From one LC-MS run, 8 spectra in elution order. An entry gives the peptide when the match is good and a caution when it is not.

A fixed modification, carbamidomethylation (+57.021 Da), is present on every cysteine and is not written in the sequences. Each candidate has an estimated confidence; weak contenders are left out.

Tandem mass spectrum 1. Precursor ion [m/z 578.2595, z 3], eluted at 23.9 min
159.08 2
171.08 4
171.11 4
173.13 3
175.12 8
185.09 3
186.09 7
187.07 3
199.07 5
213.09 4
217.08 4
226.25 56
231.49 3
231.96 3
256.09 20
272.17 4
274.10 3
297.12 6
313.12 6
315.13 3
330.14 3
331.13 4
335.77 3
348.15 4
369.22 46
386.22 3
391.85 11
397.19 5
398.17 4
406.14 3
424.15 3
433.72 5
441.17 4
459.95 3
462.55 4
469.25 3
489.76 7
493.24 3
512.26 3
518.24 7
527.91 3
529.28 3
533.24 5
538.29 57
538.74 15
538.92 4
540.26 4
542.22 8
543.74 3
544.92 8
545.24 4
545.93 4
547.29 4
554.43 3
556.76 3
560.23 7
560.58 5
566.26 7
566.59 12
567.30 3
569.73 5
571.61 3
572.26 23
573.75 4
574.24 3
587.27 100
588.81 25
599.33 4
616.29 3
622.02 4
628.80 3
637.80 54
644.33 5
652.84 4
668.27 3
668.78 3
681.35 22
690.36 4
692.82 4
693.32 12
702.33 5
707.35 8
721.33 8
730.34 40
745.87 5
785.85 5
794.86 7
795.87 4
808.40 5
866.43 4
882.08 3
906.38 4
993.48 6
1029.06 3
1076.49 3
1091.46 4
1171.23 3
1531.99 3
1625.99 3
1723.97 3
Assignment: GSEGQTPPGESRT[Phospho]PPR
How sure: 0.75
Alternatives: GSEGQTPPGES[Phospho]RTPPR - 0.25
Localization is not certain.
Peak labels for the leading candidate:
* 175.12 = y1
* 272.17 = y2
* 369.22 = y3
* 397.19 = y6^2
* 1076.49 = y9
* 538.74 = y9^2
* 587.27 = y10^2
* 637.80 = y11^2
* 730.34 = y13^2
* 794.86 = y14^2
* 274.10 = b3
* 331.13 = b4
* 560.23 = b6
* 489.76 = y9-H3PO4^2
* 538.29 = y10-H3PO4^2
* 588.81 = y11-H3PO4^2
* 628.80 = y11-H2O^2
* 652.84 = y12-H3PO4^2
* 692.82 = y12-H2O^2
* 693.32 = y12-NH3^2
* 681.35 = y13-H3PO4^2
* 721.33 = y13-H2O^2
* 745.87 = y14-H3PO4^2
* 785.85 = y14-H2O^2
* 256.09 = b3-H2O
* 313.12 = b4-H2O
* 441.17 = b5-H2O
* 542.22 = b6-H2O
* 572.26 = parent-H2O^3
* 159.08 = int(EG-CO)
* 186.09 = int(GQ)
* 187.07 = int(EG)
* 199.07 = int(SE-H2O)
* 217.08 = int(SE)
* 297.12 = int(EGQ-H2O)
* 315.13 = int(EGQ)

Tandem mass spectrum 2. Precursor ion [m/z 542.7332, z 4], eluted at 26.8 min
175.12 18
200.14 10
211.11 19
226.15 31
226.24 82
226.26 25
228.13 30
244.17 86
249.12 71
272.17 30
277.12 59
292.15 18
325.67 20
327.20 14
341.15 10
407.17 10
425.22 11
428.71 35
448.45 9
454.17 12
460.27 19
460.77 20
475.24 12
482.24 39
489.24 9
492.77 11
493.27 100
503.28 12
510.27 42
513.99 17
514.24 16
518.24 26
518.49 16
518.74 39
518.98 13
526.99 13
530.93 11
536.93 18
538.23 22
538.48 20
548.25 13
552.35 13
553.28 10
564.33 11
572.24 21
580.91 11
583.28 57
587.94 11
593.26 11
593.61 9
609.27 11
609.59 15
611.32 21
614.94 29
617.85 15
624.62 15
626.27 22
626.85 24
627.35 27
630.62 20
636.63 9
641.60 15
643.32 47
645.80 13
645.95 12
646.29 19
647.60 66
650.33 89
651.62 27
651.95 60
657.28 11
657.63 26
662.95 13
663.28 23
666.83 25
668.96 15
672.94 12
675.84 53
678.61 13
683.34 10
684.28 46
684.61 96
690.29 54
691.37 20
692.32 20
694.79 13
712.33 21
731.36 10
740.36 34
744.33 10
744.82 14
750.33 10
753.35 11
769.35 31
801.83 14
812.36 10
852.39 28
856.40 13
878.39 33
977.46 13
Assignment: VQNSHDVYKM[Oxidation]T[Phospho]GETGSYR
How sure: 0.90
Alternatives: VQNSHDVY[Phospho]KM[Oxidation]TGETGSYR - 0.05
Localization is not certain.
Peak labels for the leading candidate:
* 175.12 = y1
* 425.22 = y3
* 482.24 = y4
* 583.28 = y5
* 292.15 = y5^2
* 712.33 = y6
* 769.35 = y7
* 694.79 = y11^2
* 801.83 = y13^2
* 609.59 = y15^3
* 647.60 = y16^3
* 690.29 = y17^3
* 228.13 = b2
* 341.15 = b6^2
* 852.39 = y8-H3PO4
* 645.80 = y11-H3PO4^2
* 211.11 = b2-NH3
* 548.25 = b5-H2O
* 663.28 = b6-H2O
* 744.33 = b13-H3PO4^2
* 200.14 = a2
* 518.24 = parent-H3PO4^4
* 538.23 = parent-H2O^4
* 538.48 = parent-NH3^4
* 454.17 = int(NSHD)
* 518.49 = parent-H3PO4^4 13C
* 518.74 = parent-H3PO4^4 13C2

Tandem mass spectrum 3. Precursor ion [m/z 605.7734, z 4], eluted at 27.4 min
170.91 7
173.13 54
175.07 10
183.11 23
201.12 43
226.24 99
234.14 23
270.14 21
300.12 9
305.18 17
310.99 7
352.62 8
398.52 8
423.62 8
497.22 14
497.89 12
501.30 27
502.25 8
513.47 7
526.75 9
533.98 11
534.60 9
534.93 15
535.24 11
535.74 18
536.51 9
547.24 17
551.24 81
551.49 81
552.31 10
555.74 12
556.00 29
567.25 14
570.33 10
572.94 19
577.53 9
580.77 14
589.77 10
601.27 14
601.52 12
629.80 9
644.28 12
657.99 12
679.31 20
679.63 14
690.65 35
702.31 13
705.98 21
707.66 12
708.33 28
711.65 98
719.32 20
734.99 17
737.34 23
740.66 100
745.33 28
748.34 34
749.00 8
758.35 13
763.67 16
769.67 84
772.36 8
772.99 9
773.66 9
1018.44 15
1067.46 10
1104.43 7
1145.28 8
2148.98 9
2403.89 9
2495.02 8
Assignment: LSSPSDKDTPSM[Oxidation]NTM[Oxidation]KS[Phospho]PVASK
How sure: 0.80
Alternatives: LSSPSDKDTPS[Phospho]M[Oxidation]NTM[Oxidation]KSPVASK - 0.05; none of these - 0.15
Localization is not certain.
Peak labels for the leading candidate:
* 234.14 = y2
* 305.18 = y3
* 501.30 = y5
* 745.33 = y13^2
* 497.22 = y13^3
* 1018.44 = y18^2
* 711.65 = y19^3
* 533.98 = y19^4
* 740.66 = y20^3
* 555.74 = y20^4
* 769.67 = y21^3
* 201.12 = b2
* 705.98 = b19^3
* 570.33 = y6-H3PO4
* 644.28 = y11-H2O^2
* 183.11 = b2-H2O
* 270.14 = b3-H2O
* 173.13 = a2
* 589.77 = parent-CH4SO^4
* 601.27 = parent-H2O^4
* 601.52 = parent-NH3^4
* 175.07 = int(SS)
* 300.12 = int(PSD)
* 556.00 = y20^4 13C

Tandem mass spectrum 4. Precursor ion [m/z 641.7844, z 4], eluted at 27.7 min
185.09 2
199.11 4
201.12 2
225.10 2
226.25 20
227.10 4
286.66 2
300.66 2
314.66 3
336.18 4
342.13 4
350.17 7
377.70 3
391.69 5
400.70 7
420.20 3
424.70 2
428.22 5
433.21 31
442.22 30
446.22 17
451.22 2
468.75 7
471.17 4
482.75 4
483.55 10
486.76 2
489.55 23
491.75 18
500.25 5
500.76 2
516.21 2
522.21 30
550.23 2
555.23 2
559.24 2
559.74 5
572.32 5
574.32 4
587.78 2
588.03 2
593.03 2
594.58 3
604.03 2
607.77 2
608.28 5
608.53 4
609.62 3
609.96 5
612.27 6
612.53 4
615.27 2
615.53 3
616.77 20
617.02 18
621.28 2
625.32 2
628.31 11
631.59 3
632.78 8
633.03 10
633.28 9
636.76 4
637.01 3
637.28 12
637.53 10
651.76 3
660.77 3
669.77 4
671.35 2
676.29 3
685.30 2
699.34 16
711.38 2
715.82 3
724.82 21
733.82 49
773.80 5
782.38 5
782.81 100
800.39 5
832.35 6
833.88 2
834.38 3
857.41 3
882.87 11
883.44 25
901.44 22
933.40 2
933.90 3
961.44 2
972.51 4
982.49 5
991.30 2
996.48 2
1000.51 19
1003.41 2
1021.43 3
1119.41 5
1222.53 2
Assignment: ERVDQATTVPEDESS[Phospho]EHKPSDK
How sure: 0.55
Alternatives: ERVDQATTVPEDES[Phospho]SEHKPSDK - 0.45
Localization is not certain.
Peak labels for the leading candidate:
* 446.22 = y4
* 574.32 = y5
* 711.38 = y6
* 669.77 = y11^2
* 782.81 = y13^2
* 522.21 = y13^3
* 832.35 = y14^2
* 555.23 = y14^3
* 882.87 = y15^2
* 933.40 = y16^2
* 500.25 = b4
* 628.31 = b5
* 314.66 = b5^2
* 699.34 = b6
* 350.17 = b6^2
* 800.39 = b7
* 400.70 = b7^2
* 901.44 = b8
* 451.22 = b8^2
* 1000.51 = b9
* 500.76 = b9^2
* 428.22 = y4-H2O
* 996.48 = y9-H3PO4
* 685.30 = y12-H3PO4^2
* 733.82 = y13-H3PO4^2
* 773.80 = y13-H2O^2
* 833.88 = y15-H3PO4^2
* 782.38 = b7-H2O
* 391.69 = b7-H2O^2
* 883.44 = b8-H2O
* 442.22 = b8-H2O^2
* 982.49 = b9-H2O
* 491.75 = b9-H2O^2
* 671.35 = a6
* 972.51 = a9
* 637.28 = parent-H2O^4
* 637.53 = parent-NH3^4
* 185.09 = int(PS)
* 199.11 = int(PE-CO)
* 201.12 = int(TV)
* 227.10 = int(PE)
* 342.13 = int(PED)
* 471.17 = int(PEDE)
* 834.38 = y15-H3PO4^2 13C
* 933.90 = y16^2 13C

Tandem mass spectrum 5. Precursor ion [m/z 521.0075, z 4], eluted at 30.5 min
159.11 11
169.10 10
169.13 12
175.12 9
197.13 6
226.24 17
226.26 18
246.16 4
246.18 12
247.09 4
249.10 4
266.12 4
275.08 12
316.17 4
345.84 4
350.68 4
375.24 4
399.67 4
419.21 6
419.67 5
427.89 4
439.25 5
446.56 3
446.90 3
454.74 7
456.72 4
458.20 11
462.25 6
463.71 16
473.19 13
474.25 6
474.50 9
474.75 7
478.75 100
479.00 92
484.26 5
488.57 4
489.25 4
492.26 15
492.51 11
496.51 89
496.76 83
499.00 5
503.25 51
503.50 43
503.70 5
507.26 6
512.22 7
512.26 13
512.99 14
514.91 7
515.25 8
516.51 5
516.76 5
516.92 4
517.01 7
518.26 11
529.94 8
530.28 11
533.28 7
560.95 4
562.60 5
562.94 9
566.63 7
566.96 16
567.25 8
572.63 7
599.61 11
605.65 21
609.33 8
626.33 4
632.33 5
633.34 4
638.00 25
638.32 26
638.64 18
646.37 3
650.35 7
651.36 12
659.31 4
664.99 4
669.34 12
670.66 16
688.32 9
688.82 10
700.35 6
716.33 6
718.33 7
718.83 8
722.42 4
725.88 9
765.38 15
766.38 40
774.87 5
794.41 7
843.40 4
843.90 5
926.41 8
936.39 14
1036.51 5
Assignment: APVQHLSSKPTHS[Phospho]FTHAR
How sure: 0.98
Peak labels:
* 175.12 = y1
* 246.16 = y2
* 484.26 = y4
* 316.17 = y5^2
* 399.67 = y6^2
* 567.25 = y9^2
* 718.33 = y12^2
* 774.87 = y13^2
* 516.92 = y13^3
* 843.40 = y14^2
* 562.60 = y14^3
* 638.32 = y16^3
* 670.66 = y17^3
* 503.25 = y17^4
* 169.10 = b2
* 533.28 = b5
* 646.37 = b6
* 700.35 = y6-H3PO4
* 350.68 = y6-H3PO4^2
* 419.21 = y7-H3PO4^2
* 518.26 = y9-H3PO4^2
* 669.34 = y12-H3PO4^2
* 725.88 = y13-H3PO4^2
* 794.41 = y14-H3PO4^2
* 633.34 = b12-H2O^2
* 496.51 = parent-H3PO4^4
* 516.51 = parent-H2O^4
* 516.76 = parent-NH3^4
* 462.25 = int(PVQH)
* 496.76 = parent-H3PO4^4 13C
* 503.50 = y17^4 13C
* 517.01 = parent-NH3^4 13C
* 562.94 = y14^3 13C
* 718.83 = y12^2 13C
* 843.90 = y14^2 13C

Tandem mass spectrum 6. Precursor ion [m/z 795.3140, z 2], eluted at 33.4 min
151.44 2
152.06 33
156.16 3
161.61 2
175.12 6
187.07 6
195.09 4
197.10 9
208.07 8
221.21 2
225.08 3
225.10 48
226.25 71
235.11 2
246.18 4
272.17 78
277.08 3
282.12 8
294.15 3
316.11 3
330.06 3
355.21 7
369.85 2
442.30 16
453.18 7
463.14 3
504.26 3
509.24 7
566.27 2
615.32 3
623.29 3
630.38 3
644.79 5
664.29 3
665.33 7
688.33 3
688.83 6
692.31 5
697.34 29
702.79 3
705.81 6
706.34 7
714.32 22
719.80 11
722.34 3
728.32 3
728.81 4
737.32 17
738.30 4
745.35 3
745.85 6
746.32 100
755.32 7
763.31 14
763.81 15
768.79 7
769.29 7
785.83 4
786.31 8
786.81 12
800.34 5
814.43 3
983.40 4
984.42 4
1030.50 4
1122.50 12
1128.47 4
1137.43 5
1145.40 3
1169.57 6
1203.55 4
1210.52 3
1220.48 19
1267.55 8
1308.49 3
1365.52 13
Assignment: SHGGGLNS[Phospho]SM[Oxidation]IT[Phospho]PR
How sure: 0.95
Peak labels:
* 175.12 = y1
* 272.17 = y2
* 453.18 = y3
* 566.27 = y4
* 800.34 = y6
* 1308.49 = y11
* 1365.52 = y12
* 225.10 = b2
* 282.12 = b3
* 509.24 = b6
* 623.29 = b7
* 1137.43 = b11
* 355.21 = y3-H3PO4
* 615.32 = y5-H3PO4
* 983.40 = y8-H3PO4
* 1210.52 = y11-H3PO4
* 1267.55 = y12-H3PO4
* 692.31 = b8-H3PO4
* 1220.48 = b12-H3PO4
* 197.10 = a2
* 746.32 = parent-H3PO4^2
* 763.31 = parent-CH4SO^2
* 786.31 = parent-H2O^2
* 786.81 = parent-NH3^2
* 195.09 = int(HG)
* 763.81 = parent-CH4SO^2 13C

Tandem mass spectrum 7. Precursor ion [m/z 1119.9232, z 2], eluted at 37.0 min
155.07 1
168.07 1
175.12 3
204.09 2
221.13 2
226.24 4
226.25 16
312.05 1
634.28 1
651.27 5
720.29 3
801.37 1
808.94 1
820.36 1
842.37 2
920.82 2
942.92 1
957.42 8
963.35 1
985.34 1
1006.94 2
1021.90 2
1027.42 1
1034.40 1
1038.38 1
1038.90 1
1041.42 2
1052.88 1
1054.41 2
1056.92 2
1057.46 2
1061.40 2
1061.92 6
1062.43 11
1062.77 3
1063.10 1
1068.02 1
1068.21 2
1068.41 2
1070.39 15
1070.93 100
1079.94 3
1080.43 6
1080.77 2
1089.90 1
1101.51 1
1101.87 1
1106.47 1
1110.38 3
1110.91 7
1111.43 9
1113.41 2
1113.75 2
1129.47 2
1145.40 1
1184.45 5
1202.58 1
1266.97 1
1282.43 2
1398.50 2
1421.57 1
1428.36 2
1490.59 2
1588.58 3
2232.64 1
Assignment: SYREDS[Phospho]YEGDHWNESER
How sure: 0.99
Peak labels:
* 175.12 = y1
* 634.28 = y5
* 820.36 = y6
* 957.42 = y7
* 1129.47 = y9
* 1421.57 = y11
* 1588.58 = y12
* 651.27 = b5
* 1110.38 = b8
* 1282.43 = b10
* 1490.59 = y12-H3PO4
* 1027.42 = y16-H3PO4^2
* 720.29 = b6-H3PO4
* 1184.45 = b10-H3PO4
* 1070.93 = parent-H3PO4^2
* 1110.91 = parent-H2O^2

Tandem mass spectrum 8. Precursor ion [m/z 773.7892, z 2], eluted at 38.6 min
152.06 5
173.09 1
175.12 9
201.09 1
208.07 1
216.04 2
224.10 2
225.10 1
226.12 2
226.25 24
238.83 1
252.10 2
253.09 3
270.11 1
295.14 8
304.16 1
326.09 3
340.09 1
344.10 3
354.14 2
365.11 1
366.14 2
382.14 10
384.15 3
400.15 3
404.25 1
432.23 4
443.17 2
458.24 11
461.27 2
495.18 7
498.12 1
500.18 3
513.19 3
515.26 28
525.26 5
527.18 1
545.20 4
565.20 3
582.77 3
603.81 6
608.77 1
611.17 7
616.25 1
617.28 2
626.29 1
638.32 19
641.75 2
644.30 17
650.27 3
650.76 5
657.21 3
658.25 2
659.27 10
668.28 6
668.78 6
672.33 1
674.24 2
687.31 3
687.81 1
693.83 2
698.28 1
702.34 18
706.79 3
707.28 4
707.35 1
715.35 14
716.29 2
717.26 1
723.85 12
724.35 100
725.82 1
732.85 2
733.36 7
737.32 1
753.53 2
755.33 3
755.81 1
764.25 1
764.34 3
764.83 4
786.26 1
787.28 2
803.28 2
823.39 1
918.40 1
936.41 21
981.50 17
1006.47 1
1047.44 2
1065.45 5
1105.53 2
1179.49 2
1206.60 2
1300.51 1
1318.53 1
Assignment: [Acetyl]-ASS[Phospho]NEYEEGPGER
How sure: 0.95
Alternatives: [Acetyl]-AS[Phospho]SNEYEEGPGER - 0.05
Localization is not certain.
Peak labels for the leading candidate:
* 175.12 = y1
* 304.16 = y2
* 458.24 = y4
* 515.26 = y5
* 644.30 = y6
* 936.41 = y8
* 1065.45 = y9
* 1179.49 = y10
* 717.26 = y12^2
* 201.09 = b2
* 611.17 = b5
* 626.29 = y6-H2O
* 755.33 = y7-H2O
* 918.40 = y8-H2O
* 1047.44 = y9-H2O
* 668.28 = y12-H3PO4^2
* 270.11 = b3-H3PO4
* 384.15 = b4-H3PO4
* 513.19 = b5-H3PO4
* 173.09 = a2
* 340.09 = a3
* 498.12 = int(SS[Phospho]NE)
* 668.78 = y12-H3PO4^2 13C

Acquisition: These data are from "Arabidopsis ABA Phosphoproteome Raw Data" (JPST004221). Organism(s): Arabidopsis thaliana. Phosphopeptides enriched by HAMMOC (hydroxy acid-modified metal oxide chromatography); label-free quantification by data-dependent acquisition on a Q Exactive. Recorded for this sample: strain: Col-0; genotype: wild type; material: root; treatment: abscisic acid (ABA); dose: 50 µM; time: 0 min; extract: phosphopeptide enrichment (HAMMOC). The proteins had been digested by trypsin. Instrument: Q Exactive; fragmentation: HCD.